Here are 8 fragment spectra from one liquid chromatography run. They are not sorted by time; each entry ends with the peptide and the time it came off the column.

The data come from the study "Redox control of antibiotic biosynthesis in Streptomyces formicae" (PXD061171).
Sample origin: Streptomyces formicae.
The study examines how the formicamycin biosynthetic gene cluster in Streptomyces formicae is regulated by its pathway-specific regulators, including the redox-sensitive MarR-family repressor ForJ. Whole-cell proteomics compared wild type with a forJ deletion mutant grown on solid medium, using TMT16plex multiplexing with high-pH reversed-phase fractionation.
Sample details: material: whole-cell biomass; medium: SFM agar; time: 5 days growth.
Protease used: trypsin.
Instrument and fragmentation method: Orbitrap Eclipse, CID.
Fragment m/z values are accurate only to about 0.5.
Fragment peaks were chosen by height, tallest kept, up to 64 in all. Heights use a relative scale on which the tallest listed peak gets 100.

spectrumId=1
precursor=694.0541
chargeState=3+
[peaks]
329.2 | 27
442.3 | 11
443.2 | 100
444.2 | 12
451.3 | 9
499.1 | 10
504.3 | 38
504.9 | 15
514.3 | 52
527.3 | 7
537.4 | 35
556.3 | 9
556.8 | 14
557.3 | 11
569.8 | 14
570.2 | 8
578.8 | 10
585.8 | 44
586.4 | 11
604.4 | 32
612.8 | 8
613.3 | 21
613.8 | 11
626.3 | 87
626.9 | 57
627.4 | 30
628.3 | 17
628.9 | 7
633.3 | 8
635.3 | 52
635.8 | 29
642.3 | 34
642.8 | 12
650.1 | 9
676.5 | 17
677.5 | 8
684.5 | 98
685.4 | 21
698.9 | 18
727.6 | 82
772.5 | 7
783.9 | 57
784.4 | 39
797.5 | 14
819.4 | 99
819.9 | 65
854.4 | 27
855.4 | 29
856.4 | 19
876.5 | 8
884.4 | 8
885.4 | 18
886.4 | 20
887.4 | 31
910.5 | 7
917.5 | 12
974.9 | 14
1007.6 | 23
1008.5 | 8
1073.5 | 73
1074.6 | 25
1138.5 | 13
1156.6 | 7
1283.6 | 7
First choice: (+304.21)-GEIPADWPLIGLANPGR - very high
Ions assigned: y3 = 329.2; y4 = 443.2; y5 = 514.3; y6 = 627.4; y7 = 684.5; y8 = 797.5; y9 = 910.5; y10 = 1007.6; y10^2 = 504.3; b3 = 604.4; b5 = 772.5; b6 = 887.4; b7 = 1073.5; b7^2 = 537.4; b8^2 = 585.8; b9 = 1283.6; b9^2 = 642.3; b10^2 = 698.9; b11^2 = 727.6; b12^2 = 783.9; b13^2 = 819.4; b14^2 = 876.5; b9-H2O^2 = 633.3; y4 iso1 = 444.2; y7 iso1 = 685.4; y10 iso1 = 1008.5; b7 iso1 = 1074.6
Retention time: 97.7 min

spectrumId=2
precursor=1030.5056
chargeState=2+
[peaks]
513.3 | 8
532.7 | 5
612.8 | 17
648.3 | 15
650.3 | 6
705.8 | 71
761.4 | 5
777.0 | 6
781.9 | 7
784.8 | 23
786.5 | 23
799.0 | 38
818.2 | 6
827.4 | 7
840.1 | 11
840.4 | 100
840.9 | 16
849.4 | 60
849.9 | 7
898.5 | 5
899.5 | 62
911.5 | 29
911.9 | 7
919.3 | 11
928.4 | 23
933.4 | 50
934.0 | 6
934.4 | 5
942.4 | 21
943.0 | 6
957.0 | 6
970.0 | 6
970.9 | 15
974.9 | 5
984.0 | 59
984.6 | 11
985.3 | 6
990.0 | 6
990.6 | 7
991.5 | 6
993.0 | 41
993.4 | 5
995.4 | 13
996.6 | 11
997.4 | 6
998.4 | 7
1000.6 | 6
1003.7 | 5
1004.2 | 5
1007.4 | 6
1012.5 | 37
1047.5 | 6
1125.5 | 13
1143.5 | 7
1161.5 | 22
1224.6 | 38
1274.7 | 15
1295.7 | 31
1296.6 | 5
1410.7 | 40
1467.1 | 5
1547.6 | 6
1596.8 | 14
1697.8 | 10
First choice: (+304.21)-AHGTDLPEVADWTWTG - very high
Ions assigned: y5 = 650.3; y10 = 1161.5; y11 = 1274.7; y14 = 1547.6; b2 = 513.3; b5 = 786.5; b6 = 899.5; b8 = 1125.5; b9 = 1224.6; b9^2 = 612.8; b10 = 1295.7; b10^2 = 648.3; b11 = 1410.7; b11^2 = 705.8; b12 = 1596.8; b12^2 = 799.0; b13 = 1697.8; b13^2 = 849.4; b14^2 = 942.4; b15^2 = 993.0; y10-H2O = 1143.5; b10 iso1 = 1296.6
Retention time: 87.6 min

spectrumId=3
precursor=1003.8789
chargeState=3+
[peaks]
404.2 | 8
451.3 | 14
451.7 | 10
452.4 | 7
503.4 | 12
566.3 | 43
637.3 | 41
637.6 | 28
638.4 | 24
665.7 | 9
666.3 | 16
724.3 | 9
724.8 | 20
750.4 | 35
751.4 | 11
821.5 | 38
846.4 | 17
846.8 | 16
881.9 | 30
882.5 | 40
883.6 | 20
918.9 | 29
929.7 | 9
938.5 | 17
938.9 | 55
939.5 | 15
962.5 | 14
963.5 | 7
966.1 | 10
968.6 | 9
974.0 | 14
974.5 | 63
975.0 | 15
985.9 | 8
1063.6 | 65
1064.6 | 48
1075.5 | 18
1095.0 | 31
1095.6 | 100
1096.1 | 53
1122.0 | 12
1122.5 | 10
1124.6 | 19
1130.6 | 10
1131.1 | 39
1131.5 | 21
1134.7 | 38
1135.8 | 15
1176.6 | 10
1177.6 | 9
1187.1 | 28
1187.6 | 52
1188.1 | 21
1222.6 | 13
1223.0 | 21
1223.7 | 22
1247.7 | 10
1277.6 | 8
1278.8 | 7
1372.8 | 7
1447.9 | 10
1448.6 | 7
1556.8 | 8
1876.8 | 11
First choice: (+304.21)-VVSDEGALTTAVDEAIAGNAAIADK(+304.21) - very high
Ions assigned: y1 = 451.3; y2 = 566.3; y3 = 637.3; y4 = 750.4; y5 = 821.5; y8 = 1063.6; y9 = 1134.7; y10 = 1247.7; b1 = 404.2; b2 = 503.4; b7 = 962.5; b8 = 1075.5; b9 = 1176.6; b10 = 1277.6; b14^2 = 846.4; b15^2 = 881.9; b16^2 = 938.9; b17^2 = 974.5; b20^2 = 1095.6; b21^2 = 1130.6; b22^2 = 1187.6; b23^2 = 1223.0; b16-H2O^2 = 929.7; y12^2 or b12^2 = 724.3; y12 or b12 = 1447.9; y4 iso1 = 751.4; b7 iso1 = 963.5; y8 iso1 = 1064.6; y9 iso1 = 1135.8; b9 iso1 = 1177.6
Retention time: 98.6 min

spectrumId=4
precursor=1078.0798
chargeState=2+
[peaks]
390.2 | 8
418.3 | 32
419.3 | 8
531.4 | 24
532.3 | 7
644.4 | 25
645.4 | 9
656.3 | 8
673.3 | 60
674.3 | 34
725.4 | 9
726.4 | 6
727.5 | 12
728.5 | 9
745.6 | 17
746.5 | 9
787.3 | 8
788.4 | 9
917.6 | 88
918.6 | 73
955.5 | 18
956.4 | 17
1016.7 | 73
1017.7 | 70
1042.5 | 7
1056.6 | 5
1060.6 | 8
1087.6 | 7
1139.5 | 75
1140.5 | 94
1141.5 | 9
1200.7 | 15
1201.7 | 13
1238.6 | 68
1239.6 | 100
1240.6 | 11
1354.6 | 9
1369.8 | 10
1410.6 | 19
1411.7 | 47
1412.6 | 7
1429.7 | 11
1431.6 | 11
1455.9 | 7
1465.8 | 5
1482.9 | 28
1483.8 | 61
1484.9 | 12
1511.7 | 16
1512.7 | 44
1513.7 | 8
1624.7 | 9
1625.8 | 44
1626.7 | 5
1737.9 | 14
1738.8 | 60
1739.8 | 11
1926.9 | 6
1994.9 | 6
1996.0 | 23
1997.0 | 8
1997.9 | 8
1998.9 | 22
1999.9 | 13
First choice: (+304.21)-IILTGDVPSPANPPSGC(+57.02)R - very high
Ions assigned: y6 = 673.3; y7 = 787.3; y9 = 955.5; y10 = 1042.5; y11 = 1139.5; y12 = 1238.6; y14 = 1410.6; y15 = 1511.7; y16 = 1624.7; y17 = 1737.9; b1 = 418.3; b2 = 531.4; b3 = 644.4; b4 = 745.6; b6 = 917.6; b7 = 1016.7; b9 = 1200.7; b12 = 1482.9; y6-NH3 = 656.3; b4-H2O = 727.5; b12-NH3 = 1465.8; a1 = 390.2; b1 iso1 = 419.3; b2 iso1 = 532.3; b3 iso1 = 645.4; y6 iso1 = 674.3; b4 iso1 = 746.5; b9 iso1 = 1201.7
Retention time: 74.7 min

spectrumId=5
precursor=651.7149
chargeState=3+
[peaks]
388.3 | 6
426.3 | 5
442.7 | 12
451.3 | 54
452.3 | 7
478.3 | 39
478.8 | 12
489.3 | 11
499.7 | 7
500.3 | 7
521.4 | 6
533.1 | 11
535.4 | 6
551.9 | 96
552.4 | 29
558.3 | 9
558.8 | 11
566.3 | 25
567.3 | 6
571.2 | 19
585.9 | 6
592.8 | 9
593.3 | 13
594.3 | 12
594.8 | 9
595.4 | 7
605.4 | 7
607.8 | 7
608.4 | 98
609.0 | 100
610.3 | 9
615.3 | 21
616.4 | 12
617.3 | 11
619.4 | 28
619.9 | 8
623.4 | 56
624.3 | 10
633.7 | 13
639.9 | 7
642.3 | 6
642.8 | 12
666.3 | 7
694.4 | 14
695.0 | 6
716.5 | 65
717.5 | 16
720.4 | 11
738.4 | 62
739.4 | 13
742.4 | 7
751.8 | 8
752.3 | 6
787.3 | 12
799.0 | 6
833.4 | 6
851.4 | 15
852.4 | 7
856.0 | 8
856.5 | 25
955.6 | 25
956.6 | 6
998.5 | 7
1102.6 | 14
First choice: (+304.21)-ALQVPAAFIDGDK(+304.21) - very high
Ions assigned: y1 = 451.3; y2 = 566.3; y3 = 623.4; y4 = 738.4; y5 = 851.4; y5^2 = 426.3; y6 = 998.5; y6^2 = 499.7; y7^2 = 535.4; y8^2 = 571.2; y9^2 = 619.4; b2 = 489.3; b4 = 716.5; b6^2 = 442.7; b7 = 955.6; b7^2 = 478.3; b8 = 1102.6; b8^2 = 551.9; b9^2 = 608.4; b11^2 = 694.4; b12^2 = 751.8; y3-H2O = 605.4; y4-H2O = 720.4; y5-H2O = 833.4; y1 iso1 = 452.3; y2 iso1 = 567.3; y3 iso1 = 624.3; b4 iso1 = 717.5; y4 iso1 = 739.4; y5 iso1 = 852.4; b7 iso1 = 956.6
Retention time: 87.7 min

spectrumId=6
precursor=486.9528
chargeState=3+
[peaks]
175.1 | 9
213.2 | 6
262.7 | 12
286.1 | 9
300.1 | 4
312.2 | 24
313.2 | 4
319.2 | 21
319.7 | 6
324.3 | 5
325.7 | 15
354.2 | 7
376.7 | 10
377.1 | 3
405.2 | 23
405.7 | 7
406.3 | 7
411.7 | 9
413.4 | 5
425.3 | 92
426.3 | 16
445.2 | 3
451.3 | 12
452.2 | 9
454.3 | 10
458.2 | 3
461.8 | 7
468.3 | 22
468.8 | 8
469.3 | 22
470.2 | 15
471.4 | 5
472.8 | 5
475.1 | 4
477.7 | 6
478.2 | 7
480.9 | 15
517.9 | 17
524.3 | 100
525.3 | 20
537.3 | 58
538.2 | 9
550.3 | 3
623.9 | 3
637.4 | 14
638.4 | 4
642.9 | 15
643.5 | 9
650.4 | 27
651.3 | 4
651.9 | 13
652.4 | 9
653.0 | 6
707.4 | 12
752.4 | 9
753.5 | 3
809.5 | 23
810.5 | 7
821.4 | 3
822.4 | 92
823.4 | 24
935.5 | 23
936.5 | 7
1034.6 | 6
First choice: (+304.21)-TMLGDIVIHR - very high
Ions assigned: y1 = 175.1; y2 = 312.2; y3 = 425.3; y4 = 524.3; y4^2 = 262.7; y5 = 637.4; y5^2 = 319.2; y6 = 752.4; y6^2 = 376.7; y7 = 809.5; y7^2 = 405.2; y8^2 = 461.8; b2 = 537.3; b3 = 650.4; b3^2 = 325.7; b4 = 707.4; b5 = 822.4; b5^2 = 411.7; b6 = 935.5; b6^2 = 468.3; b7 = 1034.6; b7^2 = 517.9; b9^2 = 642.9; y3 iso1 = 426.3; y4 iso1 = 525.3; b2 iso1 = 538.2; y5 iso1 = 638.4; b3 iso1 = 651.3; y6 iso1 = 753.5; y7 iso1 = 810.5; b5 iso1 = 823.4; b6 iso1 = 936.5
Retention time: 72.3 min

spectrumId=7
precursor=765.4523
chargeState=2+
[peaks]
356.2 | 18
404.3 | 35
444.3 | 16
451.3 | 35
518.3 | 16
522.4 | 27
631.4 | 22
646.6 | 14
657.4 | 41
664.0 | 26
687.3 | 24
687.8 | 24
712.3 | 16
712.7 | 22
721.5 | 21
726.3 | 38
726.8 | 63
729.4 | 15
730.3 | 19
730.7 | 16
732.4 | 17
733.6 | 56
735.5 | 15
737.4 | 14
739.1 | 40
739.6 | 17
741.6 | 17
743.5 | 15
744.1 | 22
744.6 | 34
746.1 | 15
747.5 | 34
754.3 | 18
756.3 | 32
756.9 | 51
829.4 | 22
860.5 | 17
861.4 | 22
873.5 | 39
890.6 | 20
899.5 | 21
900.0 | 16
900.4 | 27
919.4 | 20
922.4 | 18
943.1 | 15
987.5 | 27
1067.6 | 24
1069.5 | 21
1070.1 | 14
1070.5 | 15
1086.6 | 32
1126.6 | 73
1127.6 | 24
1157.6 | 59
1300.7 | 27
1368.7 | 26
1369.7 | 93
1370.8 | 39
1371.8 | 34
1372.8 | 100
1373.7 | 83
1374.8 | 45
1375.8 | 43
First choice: (+304.21)-VNLLENVAPTR - very high
Ions assigned: y4 = 444.3; y6 = 657.4; y8 = 899.5; y10 = 1126.6; b1 = 404.3; b2 = 518.3; b3 = 631.4; b4 = 744.6; b5 = 873.5; b6 = 987.5; b7 = 1086.6; b8 = 1157.6; y3-NH3 = 356.2; b7-NH3 = 1069.5; precursor-H2O^2 = 756.9; y10 iso1 = 1127.6
Retention time: 75.9 min

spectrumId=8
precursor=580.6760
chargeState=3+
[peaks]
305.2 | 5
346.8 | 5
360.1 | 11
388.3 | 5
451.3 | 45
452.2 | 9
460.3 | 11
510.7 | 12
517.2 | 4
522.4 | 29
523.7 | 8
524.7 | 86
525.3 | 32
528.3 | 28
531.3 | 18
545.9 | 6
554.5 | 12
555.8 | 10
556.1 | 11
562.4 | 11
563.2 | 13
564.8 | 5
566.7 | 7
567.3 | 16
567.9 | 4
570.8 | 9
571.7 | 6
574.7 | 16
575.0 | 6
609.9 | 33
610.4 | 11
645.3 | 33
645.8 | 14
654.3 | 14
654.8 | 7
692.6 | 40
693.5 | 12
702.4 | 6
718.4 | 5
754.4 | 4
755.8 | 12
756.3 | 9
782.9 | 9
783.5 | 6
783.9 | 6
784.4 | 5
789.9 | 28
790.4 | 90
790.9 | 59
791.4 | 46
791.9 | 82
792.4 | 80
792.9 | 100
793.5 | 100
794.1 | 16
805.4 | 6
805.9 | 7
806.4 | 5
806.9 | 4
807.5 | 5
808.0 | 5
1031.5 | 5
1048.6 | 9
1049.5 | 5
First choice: (+304.21)-REELSELGAK(+304.21) - very high
Ions assigned: y1 = 451.3; y2 = 522.4; y4 = 692.6; y4^2 = 346.8; b3^2 = 360.1; b5^2 = 460.3; b6 = 1048.6; b6^2 = 524.7; b8^2 = 609.9; b9^2 = 645.3; b3-NH3 = 702.4; a2 or y3-NH3 = 562.4; precursor-H2O^3 = 574.7; y1 iso1 = 452.2; y4 iso1 = 693.5; b6 iso1 = 1049.5
Retention time: 58.4 min